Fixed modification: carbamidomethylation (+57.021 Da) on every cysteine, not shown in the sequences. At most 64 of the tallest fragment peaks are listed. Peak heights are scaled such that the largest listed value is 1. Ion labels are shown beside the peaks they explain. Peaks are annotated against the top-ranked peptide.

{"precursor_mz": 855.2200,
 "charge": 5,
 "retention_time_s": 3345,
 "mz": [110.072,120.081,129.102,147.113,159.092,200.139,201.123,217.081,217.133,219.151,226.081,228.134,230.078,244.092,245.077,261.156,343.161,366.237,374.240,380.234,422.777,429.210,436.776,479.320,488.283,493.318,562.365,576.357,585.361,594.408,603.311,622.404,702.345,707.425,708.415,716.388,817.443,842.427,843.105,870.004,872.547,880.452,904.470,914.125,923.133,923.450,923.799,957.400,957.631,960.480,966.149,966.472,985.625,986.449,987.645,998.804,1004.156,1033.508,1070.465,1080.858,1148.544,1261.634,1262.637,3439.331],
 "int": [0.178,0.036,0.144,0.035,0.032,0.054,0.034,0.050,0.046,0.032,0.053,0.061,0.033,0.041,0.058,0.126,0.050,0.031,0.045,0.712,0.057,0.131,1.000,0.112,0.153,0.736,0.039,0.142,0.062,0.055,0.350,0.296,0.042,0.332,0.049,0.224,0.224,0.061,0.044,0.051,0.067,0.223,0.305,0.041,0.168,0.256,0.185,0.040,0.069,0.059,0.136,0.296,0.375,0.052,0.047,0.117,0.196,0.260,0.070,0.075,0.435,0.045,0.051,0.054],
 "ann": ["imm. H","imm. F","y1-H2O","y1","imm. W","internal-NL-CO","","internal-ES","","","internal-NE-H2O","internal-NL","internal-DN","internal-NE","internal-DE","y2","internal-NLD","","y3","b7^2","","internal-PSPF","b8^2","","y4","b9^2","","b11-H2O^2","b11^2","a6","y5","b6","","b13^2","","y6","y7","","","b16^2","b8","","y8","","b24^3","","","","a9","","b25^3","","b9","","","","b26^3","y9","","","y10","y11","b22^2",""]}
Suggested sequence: RGVPVLHLIPSPFPEVWHTMDDNEENLDESTIDNLNK selected as M+1 (75%); RGVPVLHLIPSPFPEVWHTMDDN[Deamidated]EENLDESTIDNLNK (10%); RGVPVLHLIPSPFPEVWHTMDDNEEN[Deamidated]LDESTIDNLNK (5%)

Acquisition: The analysed material came from Homo sapiens. enzyme=trypsin. Peptides were fragmented with HCD.